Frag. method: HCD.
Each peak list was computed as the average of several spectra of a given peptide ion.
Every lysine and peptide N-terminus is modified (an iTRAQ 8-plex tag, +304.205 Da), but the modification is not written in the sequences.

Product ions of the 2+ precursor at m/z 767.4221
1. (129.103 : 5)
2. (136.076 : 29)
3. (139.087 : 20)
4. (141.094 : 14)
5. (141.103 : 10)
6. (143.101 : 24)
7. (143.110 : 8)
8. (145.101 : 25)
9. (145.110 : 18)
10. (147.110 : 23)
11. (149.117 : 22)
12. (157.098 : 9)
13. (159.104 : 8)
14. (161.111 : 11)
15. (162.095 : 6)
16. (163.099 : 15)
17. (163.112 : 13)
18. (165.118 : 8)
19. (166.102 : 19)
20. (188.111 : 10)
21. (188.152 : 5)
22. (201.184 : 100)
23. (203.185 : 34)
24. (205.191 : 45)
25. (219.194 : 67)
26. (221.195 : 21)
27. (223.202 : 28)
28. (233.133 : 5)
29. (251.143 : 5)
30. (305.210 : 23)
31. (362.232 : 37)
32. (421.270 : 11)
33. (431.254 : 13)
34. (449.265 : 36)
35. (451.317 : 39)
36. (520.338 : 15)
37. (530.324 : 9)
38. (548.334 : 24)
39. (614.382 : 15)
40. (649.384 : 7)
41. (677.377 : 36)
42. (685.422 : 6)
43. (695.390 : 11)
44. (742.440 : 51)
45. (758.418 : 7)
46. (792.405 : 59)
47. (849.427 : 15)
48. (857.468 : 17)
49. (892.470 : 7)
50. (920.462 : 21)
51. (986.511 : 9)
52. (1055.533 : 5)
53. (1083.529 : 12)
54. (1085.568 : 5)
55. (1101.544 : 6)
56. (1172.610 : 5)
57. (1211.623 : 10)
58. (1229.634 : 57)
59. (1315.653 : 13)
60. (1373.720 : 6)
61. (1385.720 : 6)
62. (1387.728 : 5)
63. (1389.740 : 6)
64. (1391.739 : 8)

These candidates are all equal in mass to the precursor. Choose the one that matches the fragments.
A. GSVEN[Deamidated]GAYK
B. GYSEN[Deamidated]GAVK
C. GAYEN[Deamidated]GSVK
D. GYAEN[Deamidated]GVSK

A

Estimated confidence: very strong
Peak labels:
136.08 imm(Y)
305.21 cleaved tag
362.23 b1
421.27 a2
431.25 b2-H2O
449.27 b2
451.32 y1
520.34 a3
530.32 b3-H2O
548.33 b3
614.38 y2
649.38 a4
677.38 b4
685.42 y3
742.44 y4
758.42 precursor-H2O++
792.41 b5
849.43 b6
857.47 y5
892.47 a7
920.46 b7
986.51 y6
1055.53 a8
1083.53 b8
1085.57 y7
1172.61 y8